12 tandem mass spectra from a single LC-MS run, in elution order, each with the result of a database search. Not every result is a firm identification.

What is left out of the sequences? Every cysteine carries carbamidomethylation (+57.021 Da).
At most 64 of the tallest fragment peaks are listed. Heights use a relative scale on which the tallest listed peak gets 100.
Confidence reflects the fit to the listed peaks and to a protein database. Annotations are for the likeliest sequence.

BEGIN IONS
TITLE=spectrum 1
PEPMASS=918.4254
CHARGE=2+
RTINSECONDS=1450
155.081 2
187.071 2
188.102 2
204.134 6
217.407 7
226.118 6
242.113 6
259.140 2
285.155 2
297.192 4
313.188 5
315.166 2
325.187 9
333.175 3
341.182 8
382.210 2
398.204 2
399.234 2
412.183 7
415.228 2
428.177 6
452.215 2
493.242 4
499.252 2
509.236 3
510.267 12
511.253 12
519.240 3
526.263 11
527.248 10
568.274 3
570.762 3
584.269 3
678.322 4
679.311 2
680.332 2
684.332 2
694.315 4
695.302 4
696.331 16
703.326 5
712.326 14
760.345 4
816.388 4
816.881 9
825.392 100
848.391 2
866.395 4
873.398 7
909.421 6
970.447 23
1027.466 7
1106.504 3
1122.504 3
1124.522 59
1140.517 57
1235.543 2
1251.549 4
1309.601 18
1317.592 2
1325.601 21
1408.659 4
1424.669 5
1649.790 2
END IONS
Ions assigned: y2 (204.134); y3 (333.175); y5 (519.240); y7 (703.326); y8 (760.345); y9 (873.398); y10 (970.447); y11 (1027.466); y12 (1140.517); y12^2+ (570.762); y14 (1325.601); y15 (1424.669); y18 (1649.790); y18^2+ (825.392); b2 (187.071); b5 (412.183); b6 (511.253); b7 (568.274); b8 (696.331); b10 (866.395); b15 (1317.592); y3-18 (315.166); y12-18 (1122.504); y13-17 (1251.549); y18-18^2+ (816.388); y18-17^2+ (816.881); b6-18 (493.242); b8-18 (678.322); b8-17 (679.311); b10-18 (848.391); parent-18^2+ (909.421); int(PG) (155.081); int(PGA) (226.118); int(QP(ox)) (242.113); int(VGQ) (285.155); int(PGAV) (325.187); int(PGAVG) (382.210); int(VGQP(ox)) (398.204); int(PP(ox)GPS) (452.215); int(PP(ox)GPSG) (509.236); int(PGAVGQ) (510.267)
Likeliest peptide: GEPGAVGQP(ox)GPP(ox)GPSGEEGK (75%)
Precursor neutral mass: 1834.836 Da

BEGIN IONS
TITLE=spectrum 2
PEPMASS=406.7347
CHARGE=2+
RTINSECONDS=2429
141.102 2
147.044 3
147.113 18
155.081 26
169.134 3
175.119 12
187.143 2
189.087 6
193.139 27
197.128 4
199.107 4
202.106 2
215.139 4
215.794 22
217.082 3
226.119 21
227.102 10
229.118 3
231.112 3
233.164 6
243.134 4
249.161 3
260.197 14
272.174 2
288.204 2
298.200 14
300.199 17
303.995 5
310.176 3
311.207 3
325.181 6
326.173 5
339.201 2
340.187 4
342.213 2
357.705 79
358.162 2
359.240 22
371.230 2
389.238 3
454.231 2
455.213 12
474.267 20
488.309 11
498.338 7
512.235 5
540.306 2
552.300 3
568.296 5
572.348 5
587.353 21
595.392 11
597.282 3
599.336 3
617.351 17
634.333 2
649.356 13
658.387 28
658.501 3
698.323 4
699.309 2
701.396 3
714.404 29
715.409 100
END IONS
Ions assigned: y1 (175.119); y2 (288.204); y3 (359.240); y4 (474.267); y5 (587.353); y6 (658.387); y7 (715.409); b2 (155.081); b3 (226.119); b4 (339.201); b5 (454.231); y3-17 (342.213); a4 (311.207)
Likeliest peptide: PGALDAIR (99%)
Modified residues: none; Error: -0.4 ppm; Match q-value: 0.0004; Precursor neutral mass: 811.455 Da

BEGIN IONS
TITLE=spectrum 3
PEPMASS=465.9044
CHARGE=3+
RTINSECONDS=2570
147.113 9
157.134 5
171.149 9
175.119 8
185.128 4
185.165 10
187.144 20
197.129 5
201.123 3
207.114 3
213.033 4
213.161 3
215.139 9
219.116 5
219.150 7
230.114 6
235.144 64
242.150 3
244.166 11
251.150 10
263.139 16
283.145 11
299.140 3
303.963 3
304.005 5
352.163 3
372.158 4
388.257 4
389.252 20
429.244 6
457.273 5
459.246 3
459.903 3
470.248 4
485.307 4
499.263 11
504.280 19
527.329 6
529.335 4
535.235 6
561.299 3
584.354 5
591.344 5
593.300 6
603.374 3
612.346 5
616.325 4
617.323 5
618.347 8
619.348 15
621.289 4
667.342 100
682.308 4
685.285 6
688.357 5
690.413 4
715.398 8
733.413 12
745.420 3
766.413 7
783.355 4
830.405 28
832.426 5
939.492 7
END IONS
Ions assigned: y1 (147.113); y5 (535.235); y6 (682.308); y7 (783.355); b5 (499.263); b6 (612.346); a6 (584.354)
Likeliest peptide: RAVDGITFSEGDK via the M+1 peak (60%)
Precursor neutral mass: 1394.691 Da (M+1 peak)

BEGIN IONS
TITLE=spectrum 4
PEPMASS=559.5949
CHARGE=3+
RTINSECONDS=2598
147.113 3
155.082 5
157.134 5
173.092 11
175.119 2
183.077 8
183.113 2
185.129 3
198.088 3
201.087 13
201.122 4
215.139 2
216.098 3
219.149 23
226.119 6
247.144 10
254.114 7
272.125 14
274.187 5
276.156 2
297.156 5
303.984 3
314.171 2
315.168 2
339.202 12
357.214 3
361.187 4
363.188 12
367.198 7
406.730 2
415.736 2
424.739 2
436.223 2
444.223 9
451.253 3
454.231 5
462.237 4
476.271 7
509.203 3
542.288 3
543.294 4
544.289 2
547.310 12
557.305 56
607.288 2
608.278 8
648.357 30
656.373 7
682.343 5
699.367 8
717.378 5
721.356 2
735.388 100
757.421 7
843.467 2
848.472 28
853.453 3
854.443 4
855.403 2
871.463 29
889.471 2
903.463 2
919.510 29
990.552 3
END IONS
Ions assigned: y1 (147.113); y4 (509.203); y6 (721.356)
Likeliest peptide: FNAHGDVNTIVCN(deam)SK (35%)
Precursor neutral mass: 1675.763 Da

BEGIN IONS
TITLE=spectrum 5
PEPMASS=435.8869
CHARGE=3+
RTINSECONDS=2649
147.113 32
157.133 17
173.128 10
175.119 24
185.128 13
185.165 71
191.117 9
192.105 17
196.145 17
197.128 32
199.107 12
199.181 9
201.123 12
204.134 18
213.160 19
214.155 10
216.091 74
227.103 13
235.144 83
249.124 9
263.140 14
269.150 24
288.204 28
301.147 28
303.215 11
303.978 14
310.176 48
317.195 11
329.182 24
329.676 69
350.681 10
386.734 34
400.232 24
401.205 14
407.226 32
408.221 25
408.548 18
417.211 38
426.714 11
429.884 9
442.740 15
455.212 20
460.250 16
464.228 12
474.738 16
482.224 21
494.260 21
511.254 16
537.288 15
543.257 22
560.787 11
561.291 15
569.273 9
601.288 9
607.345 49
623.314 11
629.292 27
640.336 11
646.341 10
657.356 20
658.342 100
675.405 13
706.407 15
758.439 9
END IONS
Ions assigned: y1 (175.119); y3 (317.195); y4 (464.228); y5 (601.288); y5^2+ (301.147); y6^2+ (350.681); y7^2+ (401.205); y8^2+ (474.738); y4-64 (400.232); y5-64 (537.288); y5-64^2+ (269.150); y8-64^2+ (442.740); a3 (329.182)
Likeliest peptide: QDLFTVHM(ox)AAR via the M+1 peak (90%)
Modified residues: oxidation on M8; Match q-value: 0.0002; Precursor neutral mass: 1304.639 Da (M+1 peak)

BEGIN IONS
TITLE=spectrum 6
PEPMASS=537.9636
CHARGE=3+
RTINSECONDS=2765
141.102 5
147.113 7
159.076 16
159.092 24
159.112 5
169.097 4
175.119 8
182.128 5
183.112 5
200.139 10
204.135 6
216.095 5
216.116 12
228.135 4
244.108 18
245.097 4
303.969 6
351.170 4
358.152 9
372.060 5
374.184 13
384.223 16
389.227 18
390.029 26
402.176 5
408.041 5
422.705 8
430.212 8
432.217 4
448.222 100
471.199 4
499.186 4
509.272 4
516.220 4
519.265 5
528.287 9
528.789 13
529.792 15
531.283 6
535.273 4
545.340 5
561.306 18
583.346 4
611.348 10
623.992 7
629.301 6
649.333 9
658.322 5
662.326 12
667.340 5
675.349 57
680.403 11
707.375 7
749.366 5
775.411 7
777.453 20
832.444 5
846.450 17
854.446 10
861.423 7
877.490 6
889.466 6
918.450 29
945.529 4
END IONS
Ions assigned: y1 (147.113); y5 (583.346); y6 (680.403); y7 (777.453); y7^2+ (389.227); b2 (169.097); b6 (509.272); b8 (667.340); b8-18 (649.333); a2 (141.102)
Likeliest peptide: PATAPAASPAPPPEPLK (85%)
Modified residues: none; Error: +1.3 ppm; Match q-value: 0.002; Precursor neutral mass: 1610.869 Da

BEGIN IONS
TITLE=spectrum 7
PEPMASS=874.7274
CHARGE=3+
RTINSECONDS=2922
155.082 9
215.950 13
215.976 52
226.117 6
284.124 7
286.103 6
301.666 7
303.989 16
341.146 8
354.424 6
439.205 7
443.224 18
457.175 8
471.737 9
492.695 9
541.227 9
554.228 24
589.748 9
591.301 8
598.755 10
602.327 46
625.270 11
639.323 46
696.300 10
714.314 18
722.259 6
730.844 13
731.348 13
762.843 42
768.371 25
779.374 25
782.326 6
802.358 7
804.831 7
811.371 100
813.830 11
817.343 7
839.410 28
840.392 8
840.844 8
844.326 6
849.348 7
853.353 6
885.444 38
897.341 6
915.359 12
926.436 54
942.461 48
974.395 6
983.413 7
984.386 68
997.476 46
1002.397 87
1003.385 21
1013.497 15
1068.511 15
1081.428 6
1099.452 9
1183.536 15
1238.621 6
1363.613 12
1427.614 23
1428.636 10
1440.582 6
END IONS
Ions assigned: y6 (602.327); y6^2+ (301.666); y9 (885.444); y9^2+ (443.224); y10 (942.461); y10^2+ (471.737); y11 (1013.497); y13^2+ (591.301); y14 (1238.621); b8 (853.353); b14 (1440.582); b3-18 (286.103); b7-18 (722.259)
Likeliest peptide: SSETN(deam)GYLDSAQEGPAAGPGEPGTTAR via the M+1 peak (90%)
Modified residues: deamidation on N5; Precursor neutral mass: 2621.160 Da (M+1 peak)

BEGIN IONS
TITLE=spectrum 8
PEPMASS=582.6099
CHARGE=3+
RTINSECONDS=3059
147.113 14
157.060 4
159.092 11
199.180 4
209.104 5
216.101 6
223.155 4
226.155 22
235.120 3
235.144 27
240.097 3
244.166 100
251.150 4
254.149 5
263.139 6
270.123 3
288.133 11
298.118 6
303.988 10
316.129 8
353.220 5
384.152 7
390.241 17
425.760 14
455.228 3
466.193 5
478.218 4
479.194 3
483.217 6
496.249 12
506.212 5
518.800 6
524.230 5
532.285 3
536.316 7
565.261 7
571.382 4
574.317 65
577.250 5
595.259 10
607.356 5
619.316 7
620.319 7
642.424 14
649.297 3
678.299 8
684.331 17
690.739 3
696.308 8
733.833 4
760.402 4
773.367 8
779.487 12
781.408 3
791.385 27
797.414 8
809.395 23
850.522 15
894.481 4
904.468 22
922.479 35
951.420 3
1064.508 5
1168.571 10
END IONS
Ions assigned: y1 (147.113); y4 (496.249); y6 (684.331); y7 (797.414); b2 (263.139); b13-18^2+ (733.833); a2 (235.144); immonium W (159.092)
Likeliest peptide: VYWEN(deam)GAQITSPHDK (85%)
Modified residues: deamidation on N5; Error: +1.3 ppm; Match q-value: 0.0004; Precursor neutral mass: 1744.808 Da

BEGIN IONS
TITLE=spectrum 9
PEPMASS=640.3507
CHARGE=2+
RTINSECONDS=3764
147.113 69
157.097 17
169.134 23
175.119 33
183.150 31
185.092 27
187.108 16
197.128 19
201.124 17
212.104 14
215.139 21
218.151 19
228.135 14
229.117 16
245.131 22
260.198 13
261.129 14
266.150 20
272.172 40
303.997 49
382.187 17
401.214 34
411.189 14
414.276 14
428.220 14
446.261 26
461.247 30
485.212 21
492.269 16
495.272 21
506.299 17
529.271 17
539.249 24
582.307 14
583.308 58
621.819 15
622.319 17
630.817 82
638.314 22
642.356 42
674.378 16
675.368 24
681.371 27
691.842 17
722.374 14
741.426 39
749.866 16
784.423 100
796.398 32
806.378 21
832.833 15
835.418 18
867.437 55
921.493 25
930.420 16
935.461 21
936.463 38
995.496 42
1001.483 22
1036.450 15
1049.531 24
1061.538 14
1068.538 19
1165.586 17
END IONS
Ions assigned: y1 (147.113); y2 (260.198); y6 (784.423); y7 (921.493); y7^2+ (461.247); y8 (1068.538); y9 (1165.586); y9^2+ (583.308); b4 (495.272); y4-18 (506.299); b8-18 (1001.483); a2 (183.150); int(PFH) (382.187)
Likeliest peptide: IPFHPYYTIK via the M+1 peak (99%)
Modified residues: none; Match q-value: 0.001; Precursor neutral mass: 1278.687 Da (M+1 peak)

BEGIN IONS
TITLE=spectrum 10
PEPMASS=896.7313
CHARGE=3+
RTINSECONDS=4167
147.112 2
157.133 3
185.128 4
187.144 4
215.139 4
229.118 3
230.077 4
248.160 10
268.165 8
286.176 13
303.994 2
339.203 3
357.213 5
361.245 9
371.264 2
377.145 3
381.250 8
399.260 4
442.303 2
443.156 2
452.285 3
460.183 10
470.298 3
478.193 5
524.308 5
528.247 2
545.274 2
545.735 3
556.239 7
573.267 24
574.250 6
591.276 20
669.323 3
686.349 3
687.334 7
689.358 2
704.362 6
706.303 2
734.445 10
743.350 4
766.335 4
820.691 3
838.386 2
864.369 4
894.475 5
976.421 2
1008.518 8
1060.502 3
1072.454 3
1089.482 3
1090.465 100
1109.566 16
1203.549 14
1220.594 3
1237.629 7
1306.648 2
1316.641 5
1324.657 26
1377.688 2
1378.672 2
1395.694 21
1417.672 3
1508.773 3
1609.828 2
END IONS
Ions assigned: y6 (838.386); y12^2+ (743.350); y16^2+ (976.421); y19^3+ (766.335); y20^3+ (820.691); b2 (229.118)
Likeliest peptide: VEYPTM(ox)YSTDPENGHIFN(deam)CIQR (20%) / VEYPTM(ox)YSTDPENGHIFNCIQ(deam)R (10%) / VEYPTM(ox)YSTDPEN(deam)GHIFNCIQR (5%)
Precursor neutral mass: 2687.172 Da

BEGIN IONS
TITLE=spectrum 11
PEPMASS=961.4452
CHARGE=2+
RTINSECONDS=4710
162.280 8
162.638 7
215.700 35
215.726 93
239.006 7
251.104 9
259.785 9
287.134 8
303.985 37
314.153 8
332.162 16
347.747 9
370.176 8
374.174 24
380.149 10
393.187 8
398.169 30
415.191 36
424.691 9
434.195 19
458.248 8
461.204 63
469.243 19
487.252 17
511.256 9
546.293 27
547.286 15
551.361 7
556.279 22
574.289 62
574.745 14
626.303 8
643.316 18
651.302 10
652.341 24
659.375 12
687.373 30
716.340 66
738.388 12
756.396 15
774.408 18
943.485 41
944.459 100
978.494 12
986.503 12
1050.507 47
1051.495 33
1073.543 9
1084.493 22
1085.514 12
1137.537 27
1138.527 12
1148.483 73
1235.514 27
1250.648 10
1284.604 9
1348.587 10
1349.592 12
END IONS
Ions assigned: y6 (716.340); y10 (1148.483); y10^2+ (574.745); y11 (1235.514); b3 (332.162); b4 (461.204); b5 (574.289); b6 (687.373); b7 (774.408); y6-64 (652.341); y10-98 (1050.507); y11-98 (1137.537); y12-64 (1284.604); b3-18 (314.153); b5-18 (556.279); b7-18 (756.396); a5 (546.293); a6 (659.375); int(PFE) (374.174)
Likeliest peptide: SPFEIISPPAS(ph)PPEM(ox)AR (80%)
Precursor neutral mass: 1920.876 Da

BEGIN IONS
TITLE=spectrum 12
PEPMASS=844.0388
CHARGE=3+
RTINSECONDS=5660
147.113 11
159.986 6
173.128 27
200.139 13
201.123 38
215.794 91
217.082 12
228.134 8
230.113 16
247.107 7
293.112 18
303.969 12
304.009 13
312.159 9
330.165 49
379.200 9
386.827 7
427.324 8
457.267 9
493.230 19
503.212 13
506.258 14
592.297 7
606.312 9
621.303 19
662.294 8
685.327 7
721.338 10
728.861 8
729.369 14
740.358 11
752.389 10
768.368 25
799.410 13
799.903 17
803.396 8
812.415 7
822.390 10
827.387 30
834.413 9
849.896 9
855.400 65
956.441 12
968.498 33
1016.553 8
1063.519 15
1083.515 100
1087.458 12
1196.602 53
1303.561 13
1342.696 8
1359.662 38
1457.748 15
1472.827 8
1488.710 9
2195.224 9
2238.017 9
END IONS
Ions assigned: y1 (147.113); y5 (506.258); y7 (740.358); y8 (827.387); y9 (956.441); y10 (1087.458); y12 (1303.561); b2 (228.134); b3-17 (312.159); a2 (200.139)
Likeliest peptide: NLTEFSELEYSEMESSFSGSQK via the M+1 peak (90%)
Modified residues: none; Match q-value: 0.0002; Precursor neutral mass: 2529.095 Da (M+1 peak)

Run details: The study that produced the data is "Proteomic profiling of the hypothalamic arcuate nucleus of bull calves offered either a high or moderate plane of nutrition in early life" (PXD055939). Sample source (organism): Bos taurus. Digestion: trypsin. Mass spectrometer Q Exactive HF, fragmentation HCD.